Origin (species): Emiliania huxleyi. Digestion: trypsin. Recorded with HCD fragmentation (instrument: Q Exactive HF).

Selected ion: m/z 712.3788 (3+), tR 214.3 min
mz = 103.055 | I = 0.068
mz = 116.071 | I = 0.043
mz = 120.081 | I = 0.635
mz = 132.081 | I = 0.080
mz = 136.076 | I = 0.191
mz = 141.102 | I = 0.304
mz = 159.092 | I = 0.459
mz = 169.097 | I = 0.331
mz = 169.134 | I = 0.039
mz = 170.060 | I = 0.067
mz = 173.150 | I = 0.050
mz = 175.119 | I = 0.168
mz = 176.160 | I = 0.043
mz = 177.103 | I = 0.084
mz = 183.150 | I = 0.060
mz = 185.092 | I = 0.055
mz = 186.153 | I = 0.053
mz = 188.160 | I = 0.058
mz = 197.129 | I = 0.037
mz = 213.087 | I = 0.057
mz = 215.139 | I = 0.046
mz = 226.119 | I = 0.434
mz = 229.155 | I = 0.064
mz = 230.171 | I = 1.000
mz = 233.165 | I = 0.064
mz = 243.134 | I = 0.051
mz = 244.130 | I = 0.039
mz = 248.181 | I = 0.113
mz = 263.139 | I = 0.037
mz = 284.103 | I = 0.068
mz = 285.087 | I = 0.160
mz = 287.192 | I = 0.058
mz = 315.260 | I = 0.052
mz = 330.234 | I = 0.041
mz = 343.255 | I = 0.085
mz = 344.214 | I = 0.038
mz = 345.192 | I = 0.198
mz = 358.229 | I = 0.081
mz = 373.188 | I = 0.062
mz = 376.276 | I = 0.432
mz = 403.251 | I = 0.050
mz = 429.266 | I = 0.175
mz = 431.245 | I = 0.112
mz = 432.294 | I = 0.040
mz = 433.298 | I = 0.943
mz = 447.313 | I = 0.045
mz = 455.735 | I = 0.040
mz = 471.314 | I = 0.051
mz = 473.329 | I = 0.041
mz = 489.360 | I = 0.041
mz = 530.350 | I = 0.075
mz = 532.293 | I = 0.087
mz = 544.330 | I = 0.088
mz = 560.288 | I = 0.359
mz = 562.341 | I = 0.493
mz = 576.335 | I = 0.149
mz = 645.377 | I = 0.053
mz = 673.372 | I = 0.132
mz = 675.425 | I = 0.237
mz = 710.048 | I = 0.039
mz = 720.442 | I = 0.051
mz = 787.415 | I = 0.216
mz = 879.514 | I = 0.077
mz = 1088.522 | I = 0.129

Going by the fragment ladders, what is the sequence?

For the precursor at m/z 712.3788 in charge state 3+, the neutral mass is 2134.115 Da.

y ladder from the C-terminus, baseline water + proton = 19.018:
y1 376.276: +357.258 = K(+229.16)
y2 433.298: +57.022 = G
y3 562.341: +129.043 = E
y4 675.425: +113.084 = L/I
y6 879.514: +204.089 = a gap that fits F + G (order open)
From the final y ion to the full peptide (MH+): 1255.61 = residues left unassigned

b series, N-terminal residue first, counted from a proton (1.007):
b1 287.192: +286.185 = G with the terminal +229.16
b2 344.214: +57.022 = G
b3 431.245: +87.031 = S
b4 560.288: +129.043 = E
b5 673.372: +113.084 = L/I
b6 787.415: +114.043 = N
b8 1088.522: +301.107 = a gap that fits D + W (order open)

The complement of y 879.514 lies 168.09 from b 1088.522: a gap that fits A + P (order open)

Together the steps give (tmt)-GGSELN[gap 301.107][gap 168.09][gap 204.089]LEGK(tmt), with each open stretch written as its mass. Each L may be isoleucine.

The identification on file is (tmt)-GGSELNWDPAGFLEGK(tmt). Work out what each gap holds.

WD weighs 301.106, for the gap of 301.107.
PA weighs 168.090, for the gap of 168.09.
GF weighs 204.090, for the gap of 204.089.
Peptide mass: 2134.110 Da (calculated).

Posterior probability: 0.99
Fragment assignments: immonium F at 120.081, int. PA-CO at 141.102, immonium W at 159.092, int. PA at 169.097, int. DP-CO at 185.092, int. DP at 213.087, int. EL-CO at 215.139, int. PAG at 226.119, intact tag at 230.171, int. EL at 243.134, b1 at 287.192, b2 at 344.214, int. PAGF at 373.188, y1 at 376.276, a3 at 403.251, b3 at 431.245, y2 at 433.298, a4 at 532.293, y3-H2O at 544.330, b4 at 560.288, y3 at 562.341, a5 at 645.377, b5 at 673.372, y4 at 675.425, b6 at 787.415, y6 at 879.514, b8 at 1088.522